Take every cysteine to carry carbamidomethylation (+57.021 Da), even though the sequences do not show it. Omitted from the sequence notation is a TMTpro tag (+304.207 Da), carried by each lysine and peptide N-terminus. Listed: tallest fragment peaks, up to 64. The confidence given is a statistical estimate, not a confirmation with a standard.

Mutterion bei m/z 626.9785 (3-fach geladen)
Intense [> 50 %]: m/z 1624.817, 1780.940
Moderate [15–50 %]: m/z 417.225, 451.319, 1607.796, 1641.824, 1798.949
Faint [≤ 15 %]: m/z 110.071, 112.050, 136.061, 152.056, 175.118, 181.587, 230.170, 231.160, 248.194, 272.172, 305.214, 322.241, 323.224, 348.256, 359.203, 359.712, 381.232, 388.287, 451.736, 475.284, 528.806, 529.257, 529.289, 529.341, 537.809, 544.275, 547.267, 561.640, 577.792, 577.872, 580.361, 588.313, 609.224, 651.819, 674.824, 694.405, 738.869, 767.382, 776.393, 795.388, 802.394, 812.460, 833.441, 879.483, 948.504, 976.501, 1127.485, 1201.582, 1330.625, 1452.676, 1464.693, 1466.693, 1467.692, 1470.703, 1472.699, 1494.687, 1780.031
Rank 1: RQEDS(ph)GQNEK 99%
Theoretical neutral mass: 1877.9130 Da
Source protein: Coilin (Coil, Q5SU73)
Order not fixed by the main ion series: Q2-E3, G6-Q7
Peak assignments: 231.160 -> b1++ | 305.214 -> tag ion | 359.712 -> b3++ | 417.225 -> b4++ | 451.319 -> y1 | 451.736 -> b5-H3PO4++ | 544.275 -> b7-H3PO4++ | 580.361 -> y2 | 694.405 -> y3 | 833.441 -> b4 | 879.483 -> y5 | 948.504 -> y6-H3PO4 | 1201.582 -> b8-H3PO4 | 1330.625 -> b9-H3PO4

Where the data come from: Organism: Mus musculus. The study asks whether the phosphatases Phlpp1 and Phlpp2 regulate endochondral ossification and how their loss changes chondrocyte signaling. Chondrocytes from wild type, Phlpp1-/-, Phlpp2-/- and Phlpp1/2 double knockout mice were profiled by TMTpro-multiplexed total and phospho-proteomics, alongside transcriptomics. The sample: material: chondrocytes; extract: phosphopeptide enriched (Fe-NTA); fraction: 12. Enzyme used for proteolysis: trypsin. For these measurements the instrument was Orbitrap Fusion Lumos.